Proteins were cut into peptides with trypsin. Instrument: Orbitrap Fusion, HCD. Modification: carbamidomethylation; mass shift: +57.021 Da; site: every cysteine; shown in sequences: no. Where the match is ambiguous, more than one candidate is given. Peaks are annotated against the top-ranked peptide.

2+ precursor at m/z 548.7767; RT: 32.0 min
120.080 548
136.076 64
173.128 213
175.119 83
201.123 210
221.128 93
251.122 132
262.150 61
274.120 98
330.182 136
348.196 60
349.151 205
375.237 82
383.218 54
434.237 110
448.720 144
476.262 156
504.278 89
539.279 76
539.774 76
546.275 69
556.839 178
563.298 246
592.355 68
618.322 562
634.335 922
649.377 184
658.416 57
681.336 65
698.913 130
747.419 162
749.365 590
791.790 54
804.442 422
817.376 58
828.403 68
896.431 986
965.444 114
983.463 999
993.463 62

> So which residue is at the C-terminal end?
R (arginine).

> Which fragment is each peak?
immonium F	120.080
a2	173.128
y1	175.119
b2	201.123
y2	262.150
b3-H2O	330.182
b3	348.196
y3	375.237
y7++	448.720
y4	504.278
parent-H2O++	539.774
y5	618.322
y6	749.365
y7	896.431
y8-H2O	965.444
y8	983.463

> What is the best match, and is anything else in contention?
ISFMNELSR
Certainty: 0.99
Alternatives: none found

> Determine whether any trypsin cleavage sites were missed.
It has none.

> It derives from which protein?
UDP-glucose 6-dehydrogenase (tuaD, A0A0D8FUI7), residues 220 to 228.

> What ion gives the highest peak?
m/z 983.463 represents y8, namely the last 8 residues (SFMNELSR), charge 1+.

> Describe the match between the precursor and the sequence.
+0.5 ppm, based on a calculated m/z of 548.7764.